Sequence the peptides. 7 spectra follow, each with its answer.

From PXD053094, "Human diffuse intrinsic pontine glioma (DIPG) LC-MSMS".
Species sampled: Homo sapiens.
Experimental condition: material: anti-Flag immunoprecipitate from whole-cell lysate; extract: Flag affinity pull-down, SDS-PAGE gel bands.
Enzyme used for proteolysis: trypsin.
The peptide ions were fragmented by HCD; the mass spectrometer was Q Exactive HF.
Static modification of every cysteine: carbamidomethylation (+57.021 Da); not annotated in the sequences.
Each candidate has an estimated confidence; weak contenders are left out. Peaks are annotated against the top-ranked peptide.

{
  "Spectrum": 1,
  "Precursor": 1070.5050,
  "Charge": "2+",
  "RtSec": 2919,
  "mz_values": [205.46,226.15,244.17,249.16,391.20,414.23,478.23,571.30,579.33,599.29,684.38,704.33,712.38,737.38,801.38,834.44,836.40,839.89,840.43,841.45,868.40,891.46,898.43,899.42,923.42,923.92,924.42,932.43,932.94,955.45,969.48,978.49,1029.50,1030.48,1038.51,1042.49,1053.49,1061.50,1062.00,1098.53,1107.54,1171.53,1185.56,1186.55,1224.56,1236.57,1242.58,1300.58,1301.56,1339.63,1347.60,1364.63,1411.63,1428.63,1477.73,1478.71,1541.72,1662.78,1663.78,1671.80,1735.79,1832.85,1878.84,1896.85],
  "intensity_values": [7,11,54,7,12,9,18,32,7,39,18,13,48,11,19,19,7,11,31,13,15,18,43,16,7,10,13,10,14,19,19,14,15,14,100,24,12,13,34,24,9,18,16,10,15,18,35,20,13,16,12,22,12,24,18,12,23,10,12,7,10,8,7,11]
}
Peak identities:
| m/z | ion |
|---|---|
| 226.15 | y2-H2O |
| 244.17 | y2 |
| 249.16 | a2 |
| 391.20 | y3 |
| 414.23 | y4-CH4SO |
| 478.23 | y4 |
| 571.30 | a5 |
| 599.29 | b5 |
| 684.38 | a6 |
| 704.33 | y6 |
| 712.38 | b6 |
| 737.38 | y7-CH4SO |
| 801.38 | y7 |
| 834.44 | y8-CH4SO |
| 836.40 | y16-CH4SO 2+ |
| 839.89 | y15 2+ |
| 840.43 | b7 |
| 868.40 | y16 2+ |
| 891.46 | y9-CH4SO |
| 898.43 | y8 |
| 923.42 | y17-H2O 2+ |
| 923.92 | y17-NH3 2+ |
| 924.42 | y17-NH3 2+ isotope |
| 932.43 | y17 2+ |
| 932.94 | y17 2+ isotope |
| 955.45 | y9 |
| 969.48 | b8 |
| 978.49 | y10-CH4SO |
| 1038.51 | parent-CH4SO 2+ |
| 1042.49 | y10 |
| 1061.50 | parent-H2O 2+ |
| 1062.00 | parent-NH3 2+ |
| 1098.53 | b9 |
| 1107.54 | y11-CH4SO |
| 1171.53 | y11 |
| 1185.56 | b10 |
| 1224.56 | b11-H2O |
| 1236.57 | y12-CH4SO |
| 1242.58 | b11 |
| 1300.58 | y12 |
| 1339.63 | b12 |
| 1364.63 | y13-CH4SO |
| 1428.63 | y13 |
| 1541.72 | y14 |
| 1662.78 | b15 |
| 1663.78 | b15 isotope |
| 1671.80 | y16-CH4SO |
| 1735.79 | y16 |
| 1832.85 | b17-CH4SO |
| 1878.84 | b17-H2O |
| 1896.85 | b17 |
Rank 1: LYQGHLQEESGPPPESM[Oxidation]PK [0.99]
Protein match: Small ribosomal subunit protein mS40 (MRPS18B, Q9Y676)
Species: Homo sapiens
Neutral mass: 2138.995 Da

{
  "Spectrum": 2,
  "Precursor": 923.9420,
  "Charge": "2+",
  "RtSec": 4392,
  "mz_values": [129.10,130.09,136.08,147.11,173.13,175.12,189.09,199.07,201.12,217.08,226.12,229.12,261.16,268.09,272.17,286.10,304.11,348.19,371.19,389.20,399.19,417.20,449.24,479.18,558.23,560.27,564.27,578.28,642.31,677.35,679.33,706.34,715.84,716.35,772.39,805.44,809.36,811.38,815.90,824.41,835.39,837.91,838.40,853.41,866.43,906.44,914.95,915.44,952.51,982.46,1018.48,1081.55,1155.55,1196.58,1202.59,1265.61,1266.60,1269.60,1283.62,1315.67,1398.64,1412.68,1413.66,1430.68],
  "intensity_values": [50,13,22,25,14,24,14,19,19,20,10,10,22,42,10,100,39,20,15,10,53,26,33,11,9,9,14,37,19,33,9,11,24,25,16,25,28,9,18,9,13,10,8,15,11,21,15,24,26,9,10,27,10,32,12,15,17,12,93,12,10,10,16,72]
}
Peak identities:
| m/z | ion |
|---|---|
| 129.10 | y1-H2O |
| 130.09 | y1-NH3 |
| 147.11 | y1 |
| 173.13 | int SL-CO |
| 189.09 | a2 |
| 199.07 | b2-H2O |
| 201.12 | int SL |
| 217.08 | b2 |
| 229.12 | int VE |
| 261.16 | y2 |
| 286.10 | b3-H2O |
| 304.11 | b3 |
| 348.19 | y3 |
| 389.20 | a4 |
| 399.19 | b4-H2O |
| 417.20 | b4 |
| 449.24 | y4 |
| 479.18 | int FSDE |
| 560.27 | y5-H2O |
| 564.27 | b5 |
| 578.28 | y5 |
| 642.31 | y11 2+ |
| 677.35 | y6 |
| 715.84 | y12 2+ |
| 716.35 | y12 2+ isotope |
| 772.39 | y13 2+ |
| 805.44 | y7 |
| 815.90 | y14 2+ |
| 866.43 | y15 2+ |
| 914.95 | parent-H2O 2+ |
| 915.44 | parent-NH3 2+ |
| 952.51 | y8 |
| 1081.55 | y9 |
| 1196.58 | y10 |
| 1265.61 | y11-H2O |
| 1266.60 | y11-NH3 |
| 1269.60 | b11 |
| 1283.62 | y11 |
| 1398.64 | b12 |
| 1412.68 | y12-H2O |
| 1413.66 | y12-NH3 |
| 1430.68 | y12 |
Rank 1: DTSLFSDEFKVETSNK [0.99]
Protein match: Disintegrin and metalloproteinase domain-containing protein 10 (ADAM10, O14672)
Species: Homo sapiens
Neutral mass: 1845.869 Da

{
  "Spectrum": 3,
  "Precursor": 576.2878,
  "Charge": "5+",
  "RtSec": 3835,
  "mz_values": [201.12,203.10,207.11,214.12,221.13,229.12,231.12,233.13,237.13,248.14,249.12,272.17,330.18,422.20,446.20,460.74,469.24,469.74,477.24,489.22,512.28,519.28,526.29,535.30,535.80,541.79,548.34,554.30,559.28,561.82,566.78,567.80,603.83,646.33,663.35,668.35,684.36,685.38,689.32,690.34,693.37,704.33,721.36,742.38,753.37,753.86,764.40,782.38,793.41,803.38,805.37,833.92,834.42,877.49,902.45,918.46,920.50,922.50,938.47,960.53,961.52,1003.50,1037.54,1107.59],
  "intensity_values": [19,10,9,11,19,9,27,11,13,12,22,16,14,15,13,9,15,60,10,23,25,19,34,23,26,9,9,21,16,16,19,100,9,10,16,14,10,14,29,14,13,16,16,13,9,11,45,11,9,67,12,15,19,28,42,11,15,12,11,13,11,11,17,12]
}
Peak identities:
| m/z | ion |
|---|---|
| 214.12 | b4-NH3 2+ |
| 554.30 | y9 2+ |
| 603.83 | y10 2+ |
| 668.35 | y11 2+ |
| 689.32 | b12-H2O 2+ |
| 693.37 | a6 |
| 704.33 | b6-NH3 |
| 721.36 | b6 |
| 833.92 | y14 2+ |
| 834.42 | y14 2+ isotope |
| 960.53 | y8 |
| 1107.59 | y9 |
Rank 1: FKPAYNPYTEPSM[Oxidation]EVFSYHQGLKK [0.90]
Protein match: Phenylalanine--tRNA ligase alpha subunit (FARSA, Q9Y285)
Species: Homo sapiens
Neutral mass: 2876.403 Da

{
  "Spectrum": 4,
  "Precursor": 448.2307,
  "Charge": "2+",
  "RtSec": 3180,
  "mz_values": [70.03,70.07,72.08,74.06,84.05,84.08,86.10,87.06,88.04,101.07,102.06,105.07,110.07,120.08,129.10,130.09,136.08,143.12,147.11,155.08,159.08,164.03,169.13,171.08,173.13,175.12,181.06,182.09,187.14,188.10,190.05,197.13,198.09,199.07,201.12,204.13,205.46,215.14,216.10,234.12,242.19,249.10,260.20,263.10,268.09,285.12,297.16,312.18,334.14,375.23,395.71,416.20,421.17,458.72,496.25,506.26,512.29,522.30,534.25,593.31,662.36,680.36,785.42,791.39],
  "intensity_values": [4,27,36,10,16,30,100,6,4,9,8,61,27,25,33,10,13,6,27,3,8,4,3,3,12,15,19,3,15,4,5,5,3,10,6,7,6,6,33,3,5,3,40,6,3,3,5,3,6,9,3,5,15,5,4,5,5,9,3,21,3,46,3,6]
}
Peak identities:
| m/z | ion |
|---|---|
| 84.05 | imm Q-NH3 |
| 84.08 | imm K-NH3 |
| 86.10 | imm L/I |
| 88.04 | imm D |
| 101.07 | imm Q |
| 120.08 | imm F |
| 129.10 | y1-H2O |
| 130.09 | y1-NH3 |
| 147.11 | y1 |
| 188.10 | a2 |
| 198.09 | b2-H2O |
| 199.07 | b2-NH3 |
| 216.10 | b2 |
| 242.19 | y2-H2O |
| 260.20 | y2 |
| 285.12 | b3-H2O |
| 334.14 | int AFD |
| 375.23 | y3 |
| 395.71 | y7-H2O 2+ |
| 421.17 | int SAFD |
| 522.30 | y4 |
| 662.36 | y6-H2O |
| 680.36 | y6 |
| 791.39 | y7-NH3 |
Rank 1: SQSAFDLK [0.99]
Protein match: Structural maintenance of chromosomes protein 2 (SMC2, O95347)
Species: Homo sapiens
Neutral mass: 894.447 Da

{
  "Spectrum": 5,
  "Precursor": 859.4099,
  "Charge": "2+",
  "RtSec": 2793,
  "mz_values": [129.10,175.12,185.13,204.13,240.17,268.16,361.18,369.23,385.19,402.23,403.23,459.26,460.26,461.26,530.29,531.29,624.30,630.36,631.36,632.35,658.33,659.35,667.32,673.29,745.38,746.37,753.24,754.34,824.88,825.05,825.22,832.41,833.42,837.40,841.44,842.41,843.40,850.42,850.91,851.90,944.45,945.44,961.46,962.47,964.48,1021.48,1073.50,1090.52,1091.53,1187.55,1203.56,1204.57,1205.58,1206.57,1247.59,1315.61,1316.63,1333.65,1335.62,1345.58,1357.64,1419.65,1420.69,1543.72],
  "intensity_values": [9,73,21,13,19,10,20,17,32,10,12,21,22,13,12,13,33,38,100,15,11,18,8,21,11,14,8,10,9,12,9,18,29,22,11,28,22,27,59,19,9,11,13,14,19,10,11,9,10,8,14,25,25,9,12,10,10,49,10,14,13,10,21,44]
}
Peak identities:
| m/z | ion |
|---|---|
| 175.12 | y1 |
| 268.16 | int GPL |
| 361.18 | y3 |
| 385.19 | b4 |
| 667.32 | y12 2+ |
| 745.38 | y13 2+ |
| 754.34 | y6 |
| 833.42 | b9-H2O |
| 850.42 | parent-H2O 2+ |
| 850.91 | parent-NH3 2+ |
| 964.48 | b10 |
| 1021.48 | y9 |
| 1315.61 | y12-H2O |
| 1316.63 | y12-NH3 |
| 1333.65 | y12 |
| 1357.64 | b13 |
| 1543.72 | b15 |
Rank 1: GGNRPNTGPLYTEADR [0.90]
Protein match: Pleckstrin homology domain-containing family A member 5 (PLEKHA5, Q9HAU0)
Species: Homo sapiens
Neutral mass: 1716.805 Da

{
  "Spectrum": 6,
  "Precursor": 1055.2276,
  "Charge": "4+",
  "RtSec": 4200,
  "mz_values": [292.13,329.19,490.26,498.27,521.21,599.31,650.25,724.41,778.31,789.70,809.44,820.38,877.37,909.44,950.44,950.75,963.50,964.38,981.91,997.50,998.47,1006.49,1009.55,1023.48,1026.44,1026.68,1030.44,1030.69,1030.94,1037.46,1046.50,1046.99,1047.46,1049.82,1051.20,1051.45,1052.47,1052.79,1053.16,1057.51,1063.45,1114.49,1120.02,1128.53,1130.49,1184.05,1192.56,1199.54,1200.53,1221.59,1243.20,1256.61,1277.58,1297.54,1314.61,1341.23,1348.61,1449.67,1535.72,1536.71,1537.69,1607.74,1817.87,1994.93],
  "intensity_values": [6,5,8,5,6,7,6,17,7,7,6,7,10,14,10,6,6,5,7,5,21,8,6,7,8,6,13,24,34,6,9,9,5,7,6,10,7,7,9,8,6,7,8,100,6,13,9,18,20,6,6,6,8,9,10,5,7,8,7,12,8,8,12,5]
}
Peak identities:
| m/z | ion |
|---|---|
| 490.26 | y4 |
| 521.21 | int PMYE |
| 650.25 | int PMYEE |
| 778.31 | int PMYEEQ |
| 820.38 | y7 |
| 877.37 | b7 |
| 981.91 | b15 2+ |
| 998.47 | y17 2+ |
| 1023.48 | y25 3+ |
| 1030.44 | b16 2+ |
| 1052.47 | y26 3+ |
| 1063.45 | b8 |
| 1114.49 | y27 3+ |
| 1120.02 | y19-NH3 2+ |
| 1128.53 | y19 2+ |
| 1184.05 | y20-NH3 2+ |
| 1192.56 | y20 2+ |
| 1199.54 | y10 |
| 1243.20 | y30 3+ |
| 1256.61 | y21 2+ |
| 1297.54 | y31 3+ |
| 1341.23 | y32 3+ |
| 1348.61 | b33 3+ |
Rank 1: VPMYEEQWSYYDDKQPYPSRPPFDNQHSQDLDSR [0.90]
Protein match: Tight junction protein 1 (TJP1, Q07157)
Species: Homo sapiens
Neutral mass: 4216.881 Da

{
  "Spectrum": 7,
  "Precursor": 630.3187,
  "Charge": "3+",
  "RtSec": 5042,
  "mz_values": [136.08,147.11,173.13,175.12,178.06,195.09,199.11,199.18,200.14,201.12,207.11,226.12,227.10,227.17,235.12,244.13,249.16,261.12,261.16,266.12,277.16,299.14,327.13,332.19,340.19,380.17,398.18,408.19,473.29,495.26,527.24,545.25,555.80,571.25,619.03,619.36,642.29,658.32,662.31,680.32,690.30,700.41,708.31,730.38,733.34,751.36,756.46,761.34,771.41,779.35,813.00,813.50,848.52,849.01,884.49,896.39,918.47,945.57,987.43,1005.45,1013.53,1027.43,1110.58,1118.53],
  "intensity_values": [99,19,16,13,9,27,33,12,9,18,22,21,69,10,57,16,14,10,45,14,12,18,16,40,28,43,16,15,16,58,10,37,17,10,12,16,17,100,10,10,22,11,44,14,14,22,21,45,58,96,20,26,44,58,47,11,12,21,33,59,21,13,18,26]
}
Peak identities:
| m/z | ion |
|---|---|
| 136.08 | imm Y |
| 147.11 | y1 |
| 199.11 | int PE-CO |
| 199.18 | int LL-CO |
| 227.10 | int PE |
| 227.17 | int LL |
| 235.12 | b2 |
| 244.13 | y2-NH3 |
| 249.16 | int LY-CO |
| 261.12 | int PY |
| 261.16 | y2 |
| 277.16 | int LY |
| 299.14 | int YY-CO |
| 327.13 | int YY |
| 332.19 | y3 |
| 340.19 | int PEL |
| 380.17 | b3-H2O |
| 408.19 | int PYF |
| 495.26 | y4 |
| 527.24 | b4-H2O |
| 545.25 | b4 |
| 555.80 | y9 2+ |
| 571.25 | int PYFY |
| 642.29 | int PYFYA |
| 658.32 | y5 |
| 680.32 | a5 |
| 690.30 | b5-H2O |
| 708.31 | b5 |
| 751.36 | a6 |
| 761.34 | b6-H2O |
| 771.41 | y6 |
| 779.35 | b6 |
| 884.49 | y7 |
| 987.43 | b8-H2O |
| 1005.45 | b8 |
| 1013.53 | y8 |
| 1110.58 | y9 |
| 1118.53 | b9 |
Rank 1: HPYFYAPELLYYANK [0.99]
Protein match: Albumin (ALB, P02769)
Species: Bos taurus
Neutral mass: 1887.934 Da